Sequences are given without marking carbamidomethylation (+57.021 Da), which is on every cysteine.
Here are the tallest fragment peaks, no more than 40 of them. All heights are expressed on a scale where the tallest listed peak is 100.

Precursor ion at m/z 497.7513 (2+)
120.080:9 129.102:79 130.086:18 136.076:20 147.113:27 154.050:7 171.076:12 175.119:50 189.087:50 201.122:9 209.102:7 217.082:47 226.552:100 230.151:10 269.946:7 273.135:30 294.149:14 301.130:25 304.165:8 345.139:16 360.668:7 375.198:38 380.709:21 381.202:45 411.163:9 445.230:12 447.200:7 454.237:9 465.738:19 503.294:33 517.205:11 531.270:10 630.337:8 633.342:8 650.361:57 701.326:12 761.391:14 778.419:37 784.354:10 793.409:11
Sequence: SEQFKAER (almost certain, 99%)
PTMs: none | Molecular formula: C42H67N13O15 | Mass error: +0.1 ppm | Backbone bonds with an ion: 7 of 7 | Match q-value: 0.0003 | Protein's organism: Fervidobacterium changbaicum
Identified fragments:
120.080 9 F immonium
129.102 79 none
130.086 18 none
136.076 20 none
147.113 27 none
154.050 7 none
171.076 12 none
175.119 50 y1
189.087 50 a2
201.122 9 none
209.102 7 none
217.082 47 b2
226.552 100 none
230.151 10 none
269.946 7 none
273.135 30 none
294.149 14 none
301.130 25 none
304.165 8 y2
345.139 16 b3
360.668 7 none
375.198 38 y3
380.709 21 y6-H2O++
381.202 45 y6-NH3++
411.163 9 none
445.230 12 y7-H2O++
447.200 7 none
454.237 9 y7++
465.738 19 none
503.294 33 y4
517.205 11 none
531.270 10 none
630.337 8 none
633.342 8 none
650.361 57 y5
701.326 12 none
761.391 14 y6-NH3
778.419 37 y6
784.354 10 none
793.409 11 none

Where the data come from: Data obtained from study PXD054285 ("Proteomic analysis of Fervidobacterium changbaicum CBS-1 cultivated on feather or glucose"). The sample originates from Fervidobacterium changbaicum. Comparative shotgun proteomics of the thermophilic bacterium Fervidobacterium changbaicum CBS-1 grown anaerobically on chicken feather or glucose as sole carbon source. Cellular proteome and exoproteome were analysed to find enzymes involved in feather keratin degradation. Digestion was done with trypsin. Tandem mass spectra were obtained on Orbitrap Exploris 480.